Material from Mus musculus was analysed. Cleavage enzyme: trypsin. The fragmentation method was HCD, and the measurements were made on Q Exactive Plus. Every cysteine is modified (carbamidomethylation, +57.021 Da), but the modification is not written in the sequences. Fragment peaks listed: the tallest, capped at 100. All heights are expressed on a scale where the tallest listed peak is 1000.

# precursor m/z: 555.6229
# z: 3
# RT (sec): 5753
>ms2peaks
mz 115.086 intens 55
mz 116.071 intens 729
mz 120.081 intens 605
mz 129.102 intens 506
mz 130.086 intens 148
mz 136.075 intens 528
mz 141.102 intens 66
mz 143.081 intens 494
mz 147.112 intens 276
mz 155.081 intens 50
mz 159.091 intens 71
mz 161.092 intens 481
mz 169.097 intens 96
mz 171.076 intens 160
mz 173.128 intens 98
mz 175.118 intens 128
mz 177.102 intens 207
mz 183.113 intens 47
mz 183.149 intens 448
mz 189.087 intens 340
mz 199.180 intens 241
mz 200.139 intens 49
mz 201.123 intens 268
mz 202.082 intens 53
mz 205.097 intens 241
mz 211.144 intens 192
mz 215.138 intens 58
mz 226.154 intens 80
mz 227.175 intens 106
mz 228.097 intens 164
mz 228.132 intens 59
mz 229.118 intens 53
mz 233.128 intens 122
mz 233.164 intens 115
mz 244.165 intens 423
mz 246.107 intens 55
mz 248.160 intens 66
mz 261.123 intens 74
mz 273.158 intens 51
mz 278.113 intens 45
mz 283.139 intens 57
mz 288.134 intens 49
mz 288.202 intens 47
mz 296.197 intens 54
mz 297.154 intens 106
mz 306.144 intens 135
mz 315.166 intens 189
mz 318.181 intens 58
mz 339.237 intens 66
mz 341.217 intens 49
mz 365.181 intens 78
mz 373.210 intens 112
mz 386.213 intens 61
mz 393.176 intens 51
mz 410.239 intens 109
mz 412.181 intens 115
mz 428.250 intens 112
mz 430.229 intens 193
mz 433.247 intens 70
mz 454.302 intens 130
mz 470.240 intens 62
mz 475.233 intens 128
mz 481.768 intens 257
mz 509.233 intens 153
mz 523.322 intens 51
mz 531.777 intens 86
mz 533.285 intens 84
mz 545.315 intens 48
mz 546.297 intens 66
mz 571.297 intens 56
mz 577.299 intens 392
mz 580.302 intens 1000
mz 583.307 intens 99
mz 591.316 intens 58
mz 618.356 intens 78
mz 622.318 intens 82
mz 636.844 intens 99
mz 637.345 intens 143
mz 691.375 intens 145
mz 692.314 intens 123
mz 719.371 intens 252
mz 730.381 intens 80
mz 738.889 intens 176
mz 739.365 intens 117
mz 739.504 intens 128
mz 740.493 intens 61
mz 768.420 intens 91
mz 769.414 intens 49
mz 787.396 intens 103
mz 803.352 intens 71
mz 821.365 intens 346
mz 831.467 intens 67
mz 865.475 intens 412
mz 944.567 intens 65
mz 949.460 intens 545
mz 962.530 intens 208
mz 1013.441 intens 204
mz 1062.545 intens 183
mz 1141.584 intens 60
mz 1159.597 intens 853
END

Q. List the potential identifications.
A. STGFIPIKEDFGPEK
Probability: 0.95

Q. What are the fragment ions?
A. 147.112 = y1; 373.210 = y3; 430.229 = y4; 577.299 = y5; 821.365 = y7; 949.460 = y8; 475.233 = y8++; 1062.545 = y9; 531.777 = y9++; 1159.597 = y10; 580.302 = y10++; 636.844 = y11++; 738.889 = y13++; 189.087 = b2; 246.107 = b3; 393.176 = b4; 129.102 = y1-H2O; 130.086 = y1-NH3; 803.352 = y7-H2O; 1141.584 = y10-H2O; 571.297 = y10-H2O++; 730.381 = y13-NH3++; 171.076 = b2-H2O; 228.097 = b3-H2O; 161.092 = a2; 365.181 = a4; 288.134 = internal-TGF-H2O; 306.144 = internal-TGF; 318.181 = internal-GFI; 339.237 = internal-PIK; 583.307 = internal-PIKED; 120.081 = imm F; 637.345 = y11++ iso1

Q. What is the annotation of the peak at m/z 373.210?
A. m/z 373.210 corresponds to y3, i.e. the last 3 residues (PEK), charge 1+.